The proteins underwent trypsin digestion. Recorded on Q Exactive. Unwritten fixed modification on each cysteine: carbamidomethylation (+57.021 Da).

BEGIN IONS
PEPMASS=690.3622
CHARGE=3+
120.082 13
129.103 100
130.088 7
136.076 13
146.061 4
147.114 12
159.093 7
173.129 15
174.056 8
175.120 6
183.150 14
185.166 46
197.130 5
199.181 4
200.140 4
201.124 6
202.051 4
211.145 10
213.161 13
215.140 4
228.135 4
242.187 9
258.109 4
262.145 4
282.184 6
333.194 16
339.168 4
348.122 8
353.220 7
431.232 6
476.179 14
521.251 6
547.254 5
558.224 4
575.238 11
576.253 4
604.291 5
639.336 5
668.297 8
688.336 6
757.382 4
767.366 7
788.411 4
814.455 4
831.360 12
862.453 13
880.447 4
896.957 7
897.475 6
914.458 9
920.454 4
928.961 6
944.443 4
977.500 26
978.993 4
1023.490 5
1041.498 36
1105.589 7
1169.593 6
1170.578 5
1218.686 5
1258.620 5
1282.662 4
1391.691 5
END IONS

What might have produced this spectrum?
LVW[Dioxidation]EQVLKPLYGM[Oxidation]TTDK
Estimated confidence: probable

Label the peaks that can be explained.
129.103 [y1-H2O] | 185.166 [a2] | 1041.498 [y9] | 977.500 [y9-CH4SO] | 476.179 [int W[Dioxidation]EQ] | 213.161 [b2] | 136.076 [imm(Y)] | 147.114 [y1] | 831.360 [y7] | 668.297 [y6] | 159.093 [imm(W)] | 767.366 [y7-CH4SO] | 130.088 [y1-NH3] | 1105.589 [y10-CH4SO] | 928.961 [y15 2+] | 1169.593 [y10] | 688.336 [b5] | 431.232 [b3] | 521.251 [y9 2+] | 1218.686 [y11-CH4SO] | 1023.490 [y9-H2O] | 944.443 [y8] | 920.454 [y15-NH3 2+] | 262.145 [y2] | 880.447 [y8-CH4SO]

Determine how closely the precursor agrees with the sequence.
By calculation the m/z is 690.3590, which means an error of +4.7 ppm.

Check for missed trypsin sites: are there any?
No site was missed.

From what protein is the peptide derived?
Glutathione S-transferase F6 (GSTF6, P42760), residues 114 to 130; number of other genes with the same peptide: 1.